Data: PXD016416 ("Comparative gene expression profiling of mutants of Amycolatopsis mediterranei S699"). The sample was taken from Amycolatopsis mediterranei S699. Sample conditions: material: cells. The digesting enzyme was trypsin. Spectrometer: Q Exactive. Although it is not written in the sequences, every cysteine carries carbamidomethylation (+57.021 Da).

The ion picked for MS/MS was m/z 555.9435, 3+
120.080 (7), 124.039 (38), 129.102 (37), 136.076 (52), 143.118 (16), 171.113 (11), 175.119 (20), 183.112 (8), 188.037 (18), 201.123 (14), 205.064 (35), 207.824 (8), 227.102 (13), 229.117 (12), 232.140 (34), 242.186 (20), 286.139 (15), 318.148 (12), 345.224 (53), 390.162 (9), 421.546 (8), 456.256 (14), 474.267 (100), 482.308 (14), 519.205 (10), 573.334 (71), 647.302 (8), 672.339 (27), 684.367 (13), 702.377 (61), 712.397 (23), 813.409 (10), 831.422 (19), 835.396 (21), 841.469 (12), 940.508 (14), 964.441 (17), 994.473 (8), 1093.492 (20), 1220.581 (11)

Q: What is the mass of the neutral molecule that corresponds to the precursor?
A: It comes to 1664.809 Da, via (m/z − 1.00728) × 3.

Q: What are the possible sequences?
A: {"GM[+15.9949]LKPEYEEVELGR": "99%"}

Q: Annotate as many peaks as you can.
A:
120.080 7 none
124.039 38 none
129.102 37 none
136.076 52 imm(Y)
143.118 16 none
171.113 11 none
175.119 20 y1
183.112 8 none
188.037 18 none
201.123 14 int. EV-CO
205.064 35 b2
207.824 8 none
227.102 13 int. PE
229.117 12 int. EV
232.140 34 y2
242.186 20 int. LK
286.139 15 none
318.148 12 b3
345.224 53 y3
390.162 9 none
421.546 8 none
456.256 14 y4-H2O
474.267 100 y4
482.308 14 none
519.205 10 int. PEYE
573.334 71 y5
647.302 8 none
672.339 27 b6
684.367 13 y6-H2O
702.377 61 y6
712.397 23 none
813.409 10 y7-H2O
831.422 19 y7
835.396 21 b7
841.469 12 none
940.508 14 none
964.441 17 b8
994.473 8 none
1093.492 20 b9
1220.581 11 y10
Likely co-fragmented peptide: VADITEPLPR, 2+, precursor 555.81. Ions: 171.113 (b2), 286.139 (b3), 482.308 (y4), 712.397 (y6), 940.508 (y8)